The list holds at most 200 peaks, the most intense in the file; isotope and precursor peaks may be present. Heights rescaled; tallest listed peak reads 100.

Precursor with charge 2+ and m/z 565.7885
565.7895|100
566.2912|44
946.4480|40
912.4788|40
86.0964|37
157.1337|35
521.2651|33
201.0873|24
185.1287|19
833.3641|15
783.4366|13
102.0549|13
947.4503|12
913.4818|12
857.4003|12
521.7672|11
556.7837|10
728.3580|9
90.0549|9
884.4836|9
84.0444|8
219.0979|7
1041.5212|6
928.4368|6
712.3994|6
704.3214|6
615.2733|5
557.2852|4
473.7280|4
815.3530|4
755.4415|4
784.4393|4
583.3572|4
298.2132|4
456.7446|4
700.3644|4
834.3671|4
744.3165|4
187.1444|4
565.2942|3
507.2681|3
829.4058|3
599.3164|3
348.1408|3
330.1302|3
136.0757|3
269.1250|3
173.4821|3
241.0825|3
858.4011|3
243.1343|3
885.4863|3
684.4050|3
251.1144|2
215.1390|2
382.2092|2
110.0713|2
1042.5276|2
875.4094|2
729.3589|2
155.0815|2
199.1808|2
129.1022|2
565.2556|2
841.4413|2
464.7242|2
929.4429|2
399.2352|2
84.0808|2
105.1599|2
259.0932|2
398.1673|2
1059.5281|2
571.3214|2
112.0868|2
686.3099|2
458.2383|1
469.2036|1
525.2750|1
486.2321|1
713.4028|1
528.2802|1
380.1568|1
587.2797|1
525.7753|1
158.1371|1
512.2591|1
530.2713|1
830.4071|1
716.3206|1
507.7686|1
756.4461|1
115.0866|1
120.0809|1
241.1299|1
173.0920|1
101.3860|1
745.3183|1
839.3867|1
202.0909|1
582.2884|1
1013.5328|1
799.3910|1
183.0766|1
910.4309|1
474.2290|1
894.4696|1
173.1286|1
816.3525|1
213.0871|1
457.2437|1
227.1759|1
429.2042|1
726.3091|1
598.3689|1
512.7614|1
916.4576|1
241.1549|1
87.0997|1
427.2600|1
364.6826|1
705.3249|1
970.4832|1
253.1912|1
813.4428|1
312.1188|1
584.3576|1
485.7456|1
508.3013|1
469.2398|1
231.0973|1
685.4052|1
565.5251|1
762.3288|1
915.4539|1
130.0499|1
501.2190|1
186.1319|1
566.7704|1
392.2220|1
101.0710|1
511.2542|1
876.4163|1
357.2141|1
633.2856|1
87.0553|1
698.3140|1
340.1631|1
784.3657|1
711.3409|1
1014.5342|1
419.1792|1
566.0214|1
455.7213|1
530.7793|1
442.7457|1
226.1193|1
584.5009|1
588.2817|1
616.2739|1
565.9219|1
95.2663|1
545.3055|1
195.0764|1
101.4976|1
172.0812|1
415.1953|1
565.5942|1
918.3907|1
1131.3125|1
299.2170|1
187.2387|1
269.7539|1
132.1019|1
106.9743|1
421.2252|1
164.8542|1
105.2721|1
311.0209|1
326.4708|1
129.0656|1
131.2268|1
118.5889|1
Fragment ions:
90.05,y1
219.10,y2
348.14,y3
419.18,y4
704.32,y6
833.36,y7
946.45,y8
473.73,y8(2+)
1059.53,y9
530.27,y9(2+)
185.13,b2
298.21,b3
427.26,b4
583.36,b5
712.40,b6
783.44,b7
392.22,b7(2+)
912.48,b8
456.74,b8(2+)
1041.52,b9
521.27,b9(2+)
201.09,y2-18
330.13,y3-18
686.31,y6-18
815.35,y7-18
928.44,y8-18
464.72,y8-18(2+)
894.47,b8-18
512.26,b9-18(2+)
157.13,a2
684.41,a6
755.44,a7
884.48,a8
1013.53,a9
556.78,precursor-18(2+)
565.79,precursor(2+)
199.18,int LL-28
215.14,int LE-28
227.18,int LL
231.10,int EE-28
241.08,int EE-18
243.13,int LE
259.09,int EE
399.24,int LER
415.20,int ERE
486.23,int EREA
528.28,int LERE
84.04,imm. E-18
86.10,imm. L/I
102.05,imm. E
112.09,imm. R-17
87.10,imm. L/I M+1
158.14,a2 M+1
186.13,b2 M+1
202.09,y2-18 M+1
299.22,b3 M+1
457.24,b8(2+) M+1
474.23,y8(2+) M+1
512.76,b9-18(2+) M+1
521.77,b9(2+) M+1
557.29,precursor-18(2+) M+1
566.29,precursor(2+) M+1
584.36,b5 M+1
685.41,a6 M+1
705.32,y6 M+1
713.40,b6 M+1
756.45,a7 M+1
784.44,b7 M+1
816.35,y7-18 M+1
834.37,y7 M+1
885.49,a8 M+1
913.48,b8 M+1
929.44,y8-18 M+1
947.45,y8 M+1
1014.53,a9 M+1
1042.53,b9 M+1
Likeliest peptide: ALLEREAEEA
ID confidence: 99%
Modified residues: none
Calculated monoisotopic mass: 1129.5615 Da
Error: +0.8 ppm
Intensity explained: 80%
Bonds covered: 9 of 9
Protein match: Rho guanine nucleotide exchange factor 2 (ARHGEF2, Q92974)
Species: Homo sapiens

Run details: Species: Homo sapiens. Sample details: run type: fraction series; strain: SK-N-MC expressing HLA-A*02:01; material: cells; health: Ewing sarcoma; treatment: interferon gamma; dose: 100 IU/mL; time: 24 h; extract: HLA class I peptides (bb7.2 immunoprecipitation); fraction: 4. The experiment did not involve protease digestion of the sample. Tandem mass spectra were obtained on Orbitrap Fusion by means of HCD fragmentation.